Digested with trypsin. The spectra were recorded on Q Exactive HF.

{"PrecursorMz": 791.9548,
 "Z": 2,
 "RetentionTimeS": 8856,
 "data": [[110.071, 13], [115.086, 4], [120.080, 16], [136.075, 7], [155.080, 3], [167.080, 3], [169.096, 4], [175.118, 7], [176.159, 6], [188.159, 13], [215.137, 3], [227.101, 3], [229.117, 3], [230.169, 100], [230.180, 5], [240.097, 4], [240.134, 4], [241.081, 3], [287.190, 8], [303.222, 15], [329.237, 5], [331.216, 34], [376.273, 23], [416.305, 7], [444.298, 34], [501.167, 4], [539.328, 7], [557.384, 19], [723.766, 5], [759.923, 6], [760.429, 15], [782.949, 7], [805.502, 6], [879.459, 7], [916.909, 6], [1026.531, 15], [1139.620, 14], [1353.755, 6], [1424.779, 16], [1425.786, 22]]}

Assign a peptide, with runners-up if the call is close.
(tmt)-TLLFTSEGEK(tmt), 0.99

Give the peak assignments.
376.27 is y1, 879.46 is y6, 1026.53 is y7, 1139.62 is y8, 331.22 is b1, 444.30 is b2, 557.38 is b3, 805.50 is b5, 303.22 is a1, 416.31 is a2, 782.95 is p-H2O²⁺, 120.08 is immonium F, 230.17 is tag ion

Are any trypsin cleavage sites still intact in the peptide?
Count: 0.

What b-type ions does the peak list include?
b1, b2, b3 and b5.

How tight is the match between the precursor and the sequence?
The theoretical m/z is 791.9583, which gives an error of -4.4 ppm.